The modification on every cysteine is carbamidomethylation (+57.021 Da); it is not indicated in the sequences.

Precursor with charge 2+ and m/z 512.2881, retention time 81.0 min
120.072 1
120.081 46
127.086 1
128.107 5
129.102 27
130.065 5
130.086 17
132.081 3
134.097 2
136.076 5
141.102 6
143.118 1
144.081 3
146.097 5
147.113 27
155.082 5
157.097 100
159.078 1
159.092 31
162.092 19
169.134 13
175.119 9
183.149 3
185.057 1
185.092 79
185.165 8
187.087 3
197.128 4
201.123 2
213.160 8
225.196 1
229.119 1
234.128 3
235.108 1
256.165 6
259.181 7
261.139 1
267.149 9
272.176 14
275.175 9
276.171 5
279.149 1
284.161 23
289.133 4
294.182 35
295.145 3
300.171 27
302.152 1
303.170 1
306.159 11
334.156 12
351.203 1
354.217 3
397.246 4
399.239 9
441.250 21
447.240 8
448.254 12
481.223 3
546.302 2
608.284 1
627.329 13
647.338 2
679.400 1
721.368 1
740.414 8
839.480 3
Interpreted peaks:
- 157.10: a2
- 185.09: b2
- 120.08: imm F
- 294.18: y2
- 159.09: imm W
- 300.17: internal-IW
- 147.11: y1
- 129.10: y1-H2O
- 284.16: b3
- 441.25: y3
- 130.09: y1-NH3
- 272.18: internal-IW-CO
- 627.33: y4
- 334.16: internal-WF
- 306.16: internal-WF-CO
- 399.24: internal-VIW
- 267.15: internal-FF-CO
- 185.17: internal-VI-CO
- 447.24: internal-IWF
- 740.41: y5
- 213.16: internal-VI
- 256.17: a3
- 276.17: y2-H2O
- 397.25: b4
- 839.48: y6
- 295.15: internal-FF
- 481.22: internal-WFF
Proposed peptide: [+26.0157]-SAVIWFFK
Estimated confidence: 85%
Mods: an acetaldehyde adduct on the N-terminus
Calculated monoisotopic mass: 1022.5589 Da
Error: +2.6 ppm
Matched intensity: 79%
Bonds covered: 6 of 7
Measured neutral mass: 1022.562 Da
Order taken from the database: S1-A2

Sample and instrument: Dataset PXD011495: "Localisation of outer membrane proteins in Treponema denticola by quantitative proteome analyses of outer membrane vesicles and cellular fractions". The biological source of the sample is Treponema denticola ATCC 35405. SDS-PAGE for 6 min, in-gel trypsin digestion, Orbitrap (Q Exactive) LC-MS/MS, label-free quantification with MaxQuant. Protease for the digest: trypsin. For these measurements the instrument was Q Exactive and fragmentation was done by HCD.